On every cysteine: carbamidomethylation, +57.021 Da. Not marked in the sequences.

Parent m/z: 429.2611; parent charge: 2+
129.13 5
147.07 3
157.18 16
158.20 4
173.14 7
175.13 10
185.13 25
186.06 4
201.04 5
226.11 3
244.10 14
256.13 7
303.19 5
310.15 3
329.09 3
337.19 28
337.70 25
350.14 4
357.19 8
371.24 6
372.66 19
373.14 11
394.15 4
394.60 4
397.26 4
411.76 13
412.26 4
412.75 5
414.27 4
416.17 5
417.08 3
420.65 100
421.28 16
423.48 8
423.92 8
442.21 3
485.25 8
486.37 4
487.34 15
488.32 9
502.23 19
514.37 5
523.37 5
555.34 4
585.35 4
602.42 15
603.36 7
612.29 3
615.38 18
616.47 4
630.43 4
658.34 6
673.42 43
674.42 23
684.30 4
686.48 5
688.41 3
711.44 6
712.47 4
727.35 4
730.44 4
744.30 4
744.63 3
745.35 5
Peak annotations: 175.13 = y1+; 303.19 = y2+; 487.34 = y4+; 244.10 = y4++; 602.42 = y5+; 673.42 = y6+; 337.19 = y6++; 372.66 = y7++; 185.13 = b2+; 256.13 = b3+; 371.24 = b4+; 442.21 = b5+; 555.34 = b6+; 585.35 = y5-NH3+; 157.18 = a2+; 414.27 = a5+; 420.65 = p-H2O++; 603.36 = y5+ iso1; 674.42 = y6+ iso1
Candidate: LAADAIKR
How sure: firm
Not ruled out: n/a
Formula: C37H68N12O11; Share of listed intensity explained: 55%; Backbone bonds with an ion: 7 of 7; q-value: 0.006; Protein match: Eukaryotic translation initiation factor 3 subunit A (AB1Y20_015703, A0AB34JZA6); Location: 600-607; Species: Prymnesium parvum; Measured neutral mass: 856.508 Da; Order taken from the database: none

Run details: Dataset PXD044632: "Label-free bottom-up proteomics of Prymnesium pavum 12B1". The sample was sourced from Prymnesium parvum. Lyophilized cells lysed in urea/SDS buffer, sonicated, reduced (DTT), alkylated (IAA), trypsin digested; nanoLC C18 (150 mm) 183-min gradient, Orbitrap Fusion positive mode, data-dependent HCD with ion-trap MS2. Recorded for this sample: strain: 12B1; material: lyophilized cell pellet; extract: tryptic peptides (urea/SDS lysate). Proteins were proteolysed with trypsin. Tandem mass spectra were obtained on Orbitrap Fusion by means of CID fragmentation. Fragments were measured at unit resolution, so match them within 0.5 m/z.